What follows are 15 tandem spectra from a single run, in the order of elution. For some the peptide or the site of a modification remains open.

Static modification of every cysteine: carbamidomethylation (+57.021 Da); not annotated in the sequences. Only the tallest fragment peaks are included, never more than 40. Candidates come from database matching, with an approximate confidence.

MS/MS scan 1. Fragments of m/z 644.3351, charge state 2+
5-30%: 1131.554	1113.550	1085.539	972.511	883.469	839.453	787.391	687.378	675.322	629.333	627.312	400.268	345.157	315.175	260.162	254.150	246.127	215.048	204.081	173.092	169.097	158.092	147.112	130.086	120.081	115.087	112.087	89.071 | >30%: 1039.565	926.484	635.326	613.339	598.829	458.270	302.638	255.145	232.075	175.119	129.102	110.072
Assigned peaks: 112.087 R-NH3 immonium | 158.092 y1-NH3 | 175.119 y1 | 255.145 y2-NH3 | 458.270 y4 | 635.326 p-H2O++ | 687.378 y7 | 1113.550 b12 | 1131.554 y12
Sequence: RAVCGGGATSVPR (confidence 30%); or RKQEAEEIER (confidence 25%)

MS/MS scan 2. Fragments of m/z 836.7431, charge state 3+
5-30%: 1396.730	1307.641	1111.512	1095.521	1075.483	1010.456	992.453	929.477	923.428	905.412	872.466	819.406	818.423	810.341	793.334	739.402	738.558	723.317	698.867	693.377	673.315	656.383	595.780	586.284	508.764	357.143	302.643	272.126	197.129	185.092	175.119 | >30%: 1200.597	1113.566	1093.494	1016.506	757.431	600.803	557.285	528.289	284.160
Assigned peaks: no assignments
Sequence: unknown

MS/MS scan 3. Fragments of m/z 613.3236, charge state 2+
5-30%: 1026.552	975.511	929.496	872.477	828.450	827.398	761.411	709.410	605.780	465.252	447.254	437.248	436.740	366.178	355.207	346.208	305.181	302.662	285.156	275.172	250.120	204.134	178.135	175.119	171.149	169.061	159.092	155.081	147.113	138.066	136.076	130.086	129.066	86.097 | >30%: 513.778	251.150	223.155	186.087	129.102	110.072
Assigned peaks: 110.072 H immonium | 129.102 y1-H2O | 130.086 y1-NH3 | 147.113 y1 | 159.092 W immonium | 828.450 y8
Sequence: NPWGVHVTSTK (confidence 40%); or HLRQAAQTDGK as its M+1 isotope (confidence 5%)

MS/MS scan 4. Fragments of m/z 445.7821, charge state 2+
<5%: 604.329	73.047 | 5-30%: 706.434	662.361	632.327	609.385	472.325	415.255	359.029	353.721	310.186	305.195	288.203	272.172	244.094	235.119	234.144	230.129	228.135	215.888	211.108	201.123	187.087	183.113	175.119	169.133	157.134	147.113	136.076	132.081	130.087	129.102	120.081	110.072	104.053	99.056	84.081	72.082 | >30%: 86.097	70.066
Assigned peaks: no assignments
Sequence: no peptide assigned

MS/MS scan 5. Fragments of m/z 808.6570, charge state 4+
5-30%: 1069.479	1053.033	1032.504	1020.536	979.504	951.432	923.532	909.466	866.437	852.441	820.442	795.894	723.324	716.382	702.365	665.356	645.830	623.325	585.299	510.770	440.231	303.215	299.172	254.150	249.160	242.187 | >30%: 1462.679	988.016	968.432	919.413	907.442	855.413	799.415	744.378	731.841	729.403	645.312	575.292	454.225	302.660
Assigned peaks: no assignments
Sequence: not identified

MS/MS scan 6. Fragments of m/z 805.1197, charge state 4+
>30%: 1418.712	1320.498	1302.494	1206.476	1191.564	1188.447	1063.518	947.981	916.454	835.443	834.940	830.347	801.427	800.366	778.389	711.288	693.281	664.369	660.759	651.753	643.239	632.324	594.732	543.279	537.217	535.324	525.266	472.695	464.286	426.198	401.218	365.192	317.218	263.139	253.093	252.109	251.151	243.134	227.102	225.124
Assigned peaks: no assignments
Sequence: no confident match

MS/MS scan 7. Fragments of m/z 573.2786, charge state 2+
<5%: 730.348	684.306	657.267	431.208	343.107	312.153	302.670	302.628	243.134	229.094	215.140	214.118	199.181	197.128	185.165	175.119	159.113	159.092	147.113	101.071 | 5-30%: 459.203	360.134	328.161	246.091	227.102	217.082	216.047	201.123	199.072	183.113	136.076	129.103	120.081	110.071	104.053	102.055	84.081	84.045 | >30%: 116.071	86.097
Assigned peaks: 84.045 E-H2O immonium | 86.097 L/I immonium | 102.055 E immonium | 104.053 M immonium | 116.071 y1 | 183.113 int(IS-H2O) | 199.072 int(SE-H2O) | 201.123 int(IS) | 214.118 int(NV) | 215.140 int(LE-CO) | 217.082 int(SE) | 227.102 y2-H2O | 229.094 int(NN) | 243.134 int(LE) | 246.091 b2 | 328.161 int(NNV) | 343.107 b3-NH3 | 360.134 b3 | 431.208 a4 | 459.203 b4 | 684.306 b6-NH3
Sequence: MNNVLEISEP (confidence 65%)

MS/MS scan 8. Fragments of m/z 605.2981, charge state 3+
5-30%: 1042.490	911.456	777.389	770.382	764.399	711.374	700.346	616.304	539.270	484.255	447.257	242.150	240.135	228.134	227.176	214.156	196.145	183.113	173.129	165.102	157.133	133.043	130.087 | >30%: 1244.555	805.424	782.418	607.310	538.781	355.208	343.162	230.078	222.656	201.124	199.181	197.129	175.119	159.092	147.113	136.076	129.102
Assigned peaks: no assignments
Sequence: no peptide assigned

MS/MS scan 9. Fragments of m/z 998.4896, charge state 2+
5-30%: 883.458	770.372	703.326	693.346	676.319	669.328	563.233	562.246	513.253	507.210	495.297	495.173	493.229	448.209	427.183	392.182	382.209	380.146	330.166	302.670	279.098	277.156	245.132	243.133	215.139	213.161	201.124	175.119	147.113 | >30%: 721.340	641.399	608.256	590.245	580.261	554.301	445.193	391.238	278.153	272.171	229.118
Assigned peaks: no assignments
Sequence: not identified

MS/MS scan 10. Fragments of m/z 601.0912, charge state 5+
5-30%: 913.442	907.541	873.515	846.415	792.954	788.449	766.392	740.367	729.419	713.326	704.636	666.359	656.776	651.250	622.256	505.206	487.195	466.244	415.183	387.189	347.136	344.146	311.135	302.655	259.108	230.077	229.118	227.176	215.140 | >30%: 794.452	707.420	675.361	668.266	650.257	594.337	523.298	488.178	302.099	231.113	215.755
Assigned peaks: no assignments
Sequence: unknown

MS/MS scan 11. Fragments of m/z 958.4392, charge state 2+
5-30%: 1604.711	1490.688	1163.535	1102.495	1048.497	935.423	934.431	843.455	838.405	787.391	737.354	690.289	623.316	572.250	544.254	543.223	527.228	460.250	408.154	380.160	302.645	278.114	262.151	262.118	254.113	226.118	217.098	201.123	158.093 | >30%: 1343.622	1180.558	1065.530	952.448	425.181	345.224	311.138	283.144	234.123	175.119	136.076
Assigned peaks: no assignments
Sequence: unknown

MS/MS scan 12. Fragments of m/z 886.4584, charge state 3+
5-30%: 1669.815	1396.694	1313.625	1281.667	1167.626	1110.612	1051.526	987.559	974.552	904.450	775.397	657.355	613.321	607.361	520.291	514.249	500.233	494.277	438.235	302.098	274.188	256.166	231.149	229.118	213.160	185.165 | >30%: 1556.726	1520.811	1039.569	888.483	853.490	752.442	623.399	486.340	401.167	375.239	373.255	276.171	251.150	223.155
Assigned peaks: no assignments
Sequence: unassigned

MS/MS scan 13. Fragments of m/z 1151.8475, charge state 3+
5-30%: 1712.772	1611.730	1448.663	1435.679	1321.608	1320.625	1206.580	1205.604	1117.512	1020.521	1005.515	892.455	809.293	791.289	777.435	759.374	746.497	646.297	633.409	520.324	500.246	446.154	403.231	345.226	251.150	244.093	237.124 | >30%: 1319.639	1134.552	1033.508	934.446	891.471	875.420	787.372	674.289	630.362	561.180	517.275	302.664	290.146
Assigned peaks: no assignments
Sequence: unidentified

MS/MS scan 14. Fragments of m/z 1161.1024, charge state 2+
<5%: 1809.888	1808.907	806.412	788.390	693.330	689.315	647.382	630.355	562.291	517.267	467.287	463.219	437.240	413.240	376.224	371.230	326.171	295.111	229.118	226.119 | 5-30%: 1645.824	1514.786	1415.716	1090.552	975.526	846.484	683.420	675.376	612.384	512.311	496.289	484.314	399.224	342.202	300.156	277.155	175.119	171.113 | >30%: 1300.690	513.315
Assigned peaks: no assignments
Sequence: no reliable match

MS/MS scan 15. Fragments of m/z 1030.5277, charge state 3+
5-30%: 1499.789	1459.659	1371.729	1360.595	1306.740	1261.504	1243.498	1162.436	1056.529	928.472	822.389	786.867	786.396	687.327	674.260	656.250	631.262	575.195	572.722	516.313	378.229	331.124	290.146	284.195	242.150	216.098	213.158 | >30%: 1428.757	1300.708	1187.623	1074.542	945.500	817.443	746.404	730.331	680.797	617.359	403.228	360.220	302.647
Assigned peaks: no assignments
Sequence: no peptide assigned

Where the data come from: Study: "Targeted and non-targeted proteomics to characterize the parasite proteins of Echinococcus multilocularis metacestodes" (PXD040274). Source species: Echinococcus multilocularis. Conditions of this sample: material: metacestode vesicle tissue; method: nanoLC C18, Q Exactive, data-dependent label-free. Protein digestion was performed with trypsin. Tandem mass spectra were obtained by HCD.